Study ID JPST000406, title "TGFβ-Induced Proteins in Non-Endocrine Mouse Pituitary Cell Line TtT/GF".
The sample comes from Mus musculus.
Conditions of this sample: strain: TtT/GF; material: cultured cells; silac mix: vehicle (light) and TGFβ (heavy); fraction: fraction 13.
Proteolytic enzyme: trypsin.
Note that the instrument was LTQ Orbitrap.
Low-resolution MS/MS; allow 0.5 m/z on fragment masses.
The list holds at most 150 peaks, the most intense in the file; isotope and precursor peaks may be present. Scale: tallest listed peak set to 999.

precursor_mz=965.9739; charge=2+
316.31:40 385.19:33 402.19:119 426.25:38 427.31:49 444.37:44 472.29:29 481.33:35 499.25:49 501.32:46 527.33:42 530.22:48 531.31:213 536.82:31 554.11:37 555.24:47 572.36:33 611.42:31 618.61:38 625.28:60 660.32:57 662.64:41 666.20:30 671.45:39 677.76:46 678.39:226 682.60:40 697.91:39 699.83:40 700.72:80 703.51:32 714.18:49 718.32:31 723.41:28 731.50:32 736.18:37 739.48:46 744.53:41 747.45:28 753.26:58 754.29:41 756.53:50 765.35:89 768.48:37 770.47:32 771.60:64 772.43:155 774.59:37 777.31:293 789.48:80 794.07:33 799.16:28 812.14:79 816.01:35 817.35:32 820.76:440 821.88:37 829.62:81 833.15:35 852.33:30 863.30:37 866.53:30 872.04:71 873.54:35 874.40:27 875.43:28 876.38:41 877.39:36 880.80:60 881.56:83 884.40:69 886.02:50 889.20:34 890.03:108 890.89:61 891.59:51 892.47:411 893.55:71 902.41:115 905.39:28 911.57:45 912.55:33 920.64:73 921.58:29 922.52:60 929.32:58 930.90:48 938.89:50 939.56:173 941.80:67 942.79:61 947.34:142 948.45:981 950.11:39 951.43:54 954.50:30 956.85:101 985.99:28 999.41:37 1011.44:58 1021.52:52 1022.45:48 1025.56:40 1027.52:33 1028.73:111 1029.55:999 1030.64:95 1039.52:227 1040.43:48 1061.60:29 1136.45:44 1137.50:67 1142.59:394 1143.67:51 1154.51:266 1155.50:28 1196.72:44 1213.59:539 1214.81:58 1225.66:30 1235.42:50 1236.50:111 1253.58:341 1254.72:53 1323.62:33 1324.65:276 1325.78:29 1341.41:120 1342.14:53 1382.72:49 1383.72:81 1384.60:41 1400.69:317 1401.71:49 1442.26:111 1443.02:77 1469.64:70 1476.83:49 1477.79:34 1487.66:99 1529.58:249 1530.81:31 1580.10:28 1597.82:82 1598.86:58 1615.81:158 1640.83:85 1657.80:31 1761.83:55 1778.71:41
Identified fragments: 1029.55 -> y8, 1213.59 -> y10, 892.47 -> y7, 1142.59 -> y9, 1253.58 -> b11, 1400.69 -> b12, 777.31 -> y6, 1324.65 -> y11-NH3, 1154.51 -> b10, 1039.52 -> b9, 678.39 -> y5, 531.31 -> y4, 1615.81 -> b14, 772.43 -> b7-NH3, 402.19 -> b3, 902.41 -> b8, 1236.50 -> b11-NH3, 890.03 -> b15++, 956.85 -> p-H2O++, 1487.66 -> b13, 1030.64 -> y8 13C, 765.35 -> y13++, 1640.83 -> y14-NH3, 1597.82 -> b14-H2O, 829.62 -> y14++, 1383.72 -> b12-NH3, 789.48 -> b7, 893.55 -> y7 13C, 1469.64 -> b13-H2O, 884.40 -> b8-H2O, 1137.50 -> b10-NH3, 1598.86 -> b14-H2O 13C, 660.32 -> y5-H2O, 1761.83 -> b15-NH3, 1254.72 -> b11 13C, 1021.52 -> b9-H2O, 1143.67 -> y9 13C, 1401.71 -> b12 13C, 1382.72 -> b12-H2O, 1040.43 -> b9 13C, 444.37 -> y3, 1136.45 -> b10-H2O, 1384.60 -> b12-NH3 13C, 316.31 -> y2, 426.25 -> y3-H2O, 385.19 -> b3-NH3, 718.32 -> b6, 1657.80 -> y14, 1325.78 -> y11-NH3 13C, 875.43 -> y7-NH3, 1155.50 -> b10 13C
Peptide candidates: {"C(cam)LQSTQAIHDVFSQYK(+6)": "99%"}
Formula: C78[13C]6H129N23O27S | Calculated monoisotopic mass: 1929.9350 Da | Error: -0.9 ppm | Cleavages seen: 12 of 15 | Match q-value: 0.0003 | Observed mass: 1929.933 Da | Residues the ladder does not order: C1-L2, S4-Q6